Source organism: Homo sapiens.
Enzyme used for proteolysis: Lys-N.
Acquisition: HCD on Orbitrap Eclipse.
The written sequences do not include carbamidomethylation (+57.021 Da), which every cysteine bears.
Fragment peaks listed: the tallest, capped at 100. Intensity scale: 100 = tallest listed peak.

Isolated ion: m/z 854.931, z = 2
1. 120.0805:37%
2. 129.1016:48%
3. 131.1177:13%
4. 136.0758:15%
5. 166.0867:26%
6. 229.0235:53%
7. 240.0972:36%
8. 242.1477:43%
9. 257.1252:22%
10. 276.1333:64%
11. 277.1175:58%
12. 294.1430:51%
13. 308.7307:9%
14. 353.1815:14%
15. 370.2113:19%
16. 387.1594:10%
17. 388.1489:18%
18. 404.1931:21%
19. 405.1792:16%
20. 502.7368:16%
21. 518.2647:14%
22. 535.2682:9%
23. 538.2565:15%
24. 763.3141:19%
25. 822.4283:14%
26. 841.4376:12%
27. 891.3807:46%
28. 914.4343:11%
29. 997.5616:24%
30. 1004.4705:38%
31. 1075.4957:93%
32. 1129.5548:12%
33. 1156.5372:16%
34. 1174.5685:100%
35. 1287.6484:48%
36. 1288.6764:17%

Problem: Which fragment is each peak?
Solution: {"166.0867": "y1+", "294.1430": "y2+", "763.3141": "b6+", "891.3807": "b8+", "1004.4705": "b9+", "502.7368": "b9++", "1075.4957": "b10+", "538.2565": "b10++", "1174.5685": "b11+", "1287.6484": "b12+", "276.1333": "y2-H2O+", "277.1175": "y2-NH3+", "404.1931": "y3-H2O+", "405.1792": "y3-NH3+", "518.2647": "y4-NH3+", "242.1477": "int LQ", "257.1252": "int QQ", "120.0805": "immonium F"}

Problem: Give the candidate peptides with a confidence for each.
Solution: KEFNEDGALAVLQQF (99%)

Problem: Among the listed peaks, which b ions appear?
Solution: b6, b8, b9, b10, b11 and b12.

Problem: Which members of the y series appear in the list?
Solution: y1 and y2.